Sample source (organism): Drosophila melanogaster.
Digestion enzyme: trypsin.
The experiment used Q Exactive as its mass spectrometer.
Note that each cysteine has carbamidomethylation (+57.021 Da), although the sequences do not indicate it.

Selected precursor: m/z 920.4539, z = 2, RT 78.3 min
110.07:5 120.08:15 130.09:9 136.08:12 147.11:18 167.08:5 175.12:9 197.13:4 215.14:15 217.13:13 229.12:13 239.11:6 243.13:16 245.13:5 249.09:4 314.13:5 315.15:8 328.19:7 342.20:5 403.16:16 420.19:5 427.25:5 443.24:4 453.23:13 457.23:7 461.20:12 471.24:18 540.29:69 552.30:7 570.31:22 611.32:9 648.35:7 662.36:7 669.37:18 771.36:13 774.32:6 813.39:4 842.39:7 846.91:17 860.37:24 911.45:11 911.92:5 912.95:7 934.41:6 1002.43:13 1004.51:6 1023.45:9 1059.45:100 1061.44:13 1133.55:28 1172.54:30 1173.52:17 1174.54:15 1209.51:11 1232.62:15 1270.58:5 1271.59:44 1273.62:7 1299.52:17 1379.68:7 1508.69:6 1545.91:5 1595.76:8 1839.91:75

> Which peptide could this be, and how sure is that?
- FPSEFVEDQLTSEALK 0.99

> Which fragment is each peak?
120.08 is immonium F | 130.09 is y1-NH3 | 147.11 is y1 | 217.13 is a2 | 245.13 is b2 | 443.24 is y4-NH3 | 461.20 is b4 | 648.35 is y6 | 846.91 is y15²⁺ | 911.45 is precursor-H2O²⁺ | 911.92 is precursor-NH3²⁺ | 1004.51 is y9 | 1061.44 is b9-H2O | 1133.55 is y10 | 1174.54 is b10-H2O | 1232.62 is y11 | 1379.68 is y12 | 1595.76 is y14

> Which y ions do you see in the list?
y1, y6, y9, y10, y11, y12, y14 and y15.

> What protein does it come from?
Uncharacterized protein (CG12982, B7Z095), residues 614 to 629; number of other genes with the same peptide: 1.